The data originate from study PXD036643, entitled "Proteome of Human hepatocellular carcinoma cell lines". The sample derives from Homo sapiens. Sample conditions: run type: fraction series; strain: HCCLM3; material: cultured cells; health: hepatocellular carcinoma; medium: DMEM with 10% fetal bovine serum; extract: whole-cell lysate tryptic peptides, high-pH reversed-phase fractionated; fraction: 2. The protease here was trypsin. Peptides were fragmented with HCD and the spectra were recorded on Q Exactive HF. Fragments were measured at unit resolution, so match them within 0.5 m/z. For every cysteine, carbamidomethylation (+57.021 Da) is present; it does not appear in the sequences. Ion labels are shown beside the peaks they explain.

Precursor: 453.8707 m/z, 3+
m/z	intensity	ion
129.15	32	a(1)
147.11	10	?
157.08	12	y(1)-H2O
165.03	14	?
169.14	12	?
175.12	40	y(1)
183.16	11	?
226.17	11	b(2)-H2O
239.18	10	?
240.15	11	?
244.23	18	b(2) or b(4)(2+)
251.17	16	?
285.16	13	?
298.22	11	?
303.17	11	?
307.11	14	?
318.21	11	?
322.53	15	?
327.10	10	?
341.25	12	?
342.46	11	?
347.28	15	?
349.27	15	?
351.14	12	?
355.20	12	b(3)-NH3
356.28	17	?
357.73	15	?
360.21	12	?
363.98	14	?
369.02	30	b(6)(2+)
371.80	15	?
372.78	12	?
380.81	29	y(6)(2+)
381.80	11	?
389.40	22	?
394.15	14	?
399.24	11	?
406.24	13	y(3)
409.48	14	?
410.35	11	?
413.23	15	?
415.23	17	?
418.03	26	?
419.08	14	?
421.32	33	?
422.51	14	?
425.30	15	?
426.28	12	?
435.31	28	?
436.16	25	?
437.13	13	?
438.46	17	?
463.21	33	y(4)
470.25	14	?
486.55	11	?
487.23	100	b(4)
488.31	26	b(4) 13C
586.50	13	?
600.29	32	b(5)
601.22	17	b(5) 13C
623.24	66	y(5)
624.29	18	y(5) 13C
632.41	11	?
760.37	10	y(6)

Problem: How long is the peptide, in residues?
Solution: Length: 11 residues.

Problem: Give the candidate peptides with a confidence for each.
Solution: RSQDLHCGACR - confident

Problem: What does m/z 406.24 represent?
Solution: m/z 406.24 is labelled y(3), which refers to the last 3 residues (ACR), charge 1+.